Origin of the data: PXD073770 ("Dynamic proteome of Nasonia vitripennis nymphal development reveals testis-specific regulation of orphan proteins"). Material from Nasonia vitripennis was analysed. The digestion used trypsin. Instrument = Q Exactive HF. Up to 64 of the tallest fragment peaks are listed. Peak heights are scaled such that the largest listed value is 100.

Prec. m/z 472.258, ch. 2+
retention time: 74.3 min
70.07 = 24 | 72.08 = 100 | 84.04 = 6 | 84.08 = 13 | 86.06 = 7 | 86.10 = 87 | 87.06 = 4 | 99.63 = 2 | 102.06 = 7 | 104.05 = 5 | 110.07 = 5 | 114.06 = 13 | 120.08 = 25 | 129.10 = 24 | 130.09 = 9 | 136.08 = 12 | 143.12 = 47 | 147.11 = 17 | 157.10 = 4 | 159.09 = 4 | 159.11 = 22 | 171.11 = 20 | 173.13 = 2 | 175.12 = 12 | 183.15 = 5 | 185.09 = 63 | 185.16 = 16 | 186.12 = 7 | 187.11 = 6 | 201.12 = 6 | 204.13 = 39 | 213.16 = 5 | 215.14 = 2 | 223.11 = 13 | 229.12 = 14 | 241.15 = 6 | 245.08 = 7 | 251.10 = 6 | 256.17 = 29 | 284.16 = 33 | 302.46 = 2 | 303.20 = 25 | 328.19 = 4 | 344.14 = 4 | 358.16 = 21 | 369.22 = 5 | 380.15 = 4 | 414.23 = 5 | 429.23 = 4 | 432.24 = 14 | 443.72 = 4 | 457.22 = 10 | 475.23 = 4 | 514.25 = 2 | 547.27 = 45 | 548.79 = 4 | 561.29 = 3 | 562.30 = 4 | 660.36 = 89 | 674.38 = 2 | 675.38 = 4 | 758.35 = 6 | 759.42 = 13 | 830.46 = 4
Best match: (ac)-AAVLDEVGK 0.99
Calculated mass: 942.5022 Da | Explained intensity: 79% | Bond coverage: 8 of 8 | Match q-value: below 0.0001 | Organism: Nasonia vitripennis | Order not shown by the fragments: none
What each peak is:
72.08  imm V
660.36  y6+
86.10  imm L/I
185.09  b2+
143.12  internal AV-CO
547.27  y5+
204.13  y2+
284.16  b3+
256.17  a3+
303.20  y3+
129.10  y1-H2O+
358.16  internal LDE
171.11  internal AV
147.11  y1+
185.16  internal VL-CO
432.24  y4+
229.12  internal LD
759.42  y7+
84.08  imm K-NH3
114.06  b1+
130.09  y1-NH3+
245.08  internal DE
186.12  y2-H2O+
102.06  imm E
86.06  a1+
84.04  imm E-H2O
201.12  internal LD-CO
187.11  y2-NH3+
414.23  y4-H2O+
213.16  internal VL
344.14  internal DEV
157.10  a2+
830.46  y8+
328.19  internal VLD